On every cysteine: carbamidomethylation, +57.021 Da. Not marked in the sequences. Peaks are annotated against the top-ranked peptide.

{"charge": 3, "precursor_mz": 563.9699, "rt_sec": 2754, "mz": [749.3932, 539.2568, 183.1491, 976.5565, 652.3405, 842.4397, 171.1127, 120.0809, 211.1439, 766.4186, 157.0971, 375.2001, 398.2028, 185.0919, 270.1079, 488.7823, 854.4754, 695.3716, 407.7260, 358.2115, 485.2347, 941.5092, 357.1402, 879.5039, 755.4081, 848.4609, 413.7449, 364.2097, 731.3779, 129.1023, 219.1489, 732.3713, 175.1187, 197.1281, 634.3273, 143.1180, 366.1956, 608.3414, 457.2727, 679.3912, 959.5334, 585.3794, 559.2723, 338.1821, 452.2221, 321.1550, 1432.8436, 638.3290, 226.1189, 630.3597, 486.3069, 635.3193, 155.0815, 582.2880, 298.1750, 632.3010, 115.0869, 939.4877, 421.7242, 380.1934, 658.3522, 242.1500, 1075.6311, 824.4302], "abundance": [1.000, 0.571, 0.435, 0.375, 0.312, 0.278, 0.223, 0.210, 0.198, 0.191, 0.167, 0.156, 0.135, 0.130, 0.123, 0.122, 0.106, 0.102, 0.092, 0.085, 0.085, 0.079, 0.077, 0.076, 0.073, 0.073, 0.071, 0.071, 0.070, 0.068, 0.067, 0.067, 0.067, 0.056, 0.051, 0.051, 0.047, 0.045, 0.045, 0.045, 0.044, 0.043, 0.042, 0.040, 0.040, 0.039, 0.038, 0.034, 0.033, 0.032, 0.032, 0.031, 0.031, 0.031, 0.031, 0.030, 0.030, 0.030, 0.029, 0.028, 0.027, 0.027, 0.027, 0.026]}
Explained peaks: immonium F at 120.0809, internal PG at 155.0815, a2 at 157.0971, y1 at 175.1187, internal PI-CO at 183.1491, b2 at 185.0919, internal VP at 197.1281, internal PI at 211.1439, internal PGD at 270.1079, internal PLS at 298.1750, y2-NH3 at 321.1550, y2 at 338.1821, b4 at 357.1402, internal PIF at 358.2115, y6-H2O++ at 366.1956, y6++ at 375.2001, internal PGDK at 398.2028, b8++ at 421.7242, y3 at 452.2221, b5 at 485.2347, internal KPIF at 486.3069, y4 at 539.2568, b6 at 582.2880, internal PGDKPI at 608.3414, y5-H2O at 634.3273, y5-NH3 at 635.3193, y5 at 652.3405, b7 at 695.3716, y6-H2O at 731.3779, y6-NH3 at 732.3713, y6 at 749.3932, b8-H2O at 824.4302, b8 at 842.4397, y7 at 848.4609, b9 at 941.5092
Candidates:
1. SPGDKPIFVPLSNYR (prob. 99%)
Elemental formula: C78H120N20O22
Monoisotopic mass: 1688.8886 Da
Matched intensity: 70%
Bonds covered: 12 of 14
From protein: Napsin-A (NAPSA, O96009)
Protein positions: 60-74

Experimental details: The specimen is from Homo sapiens. Fragmentation: HCD.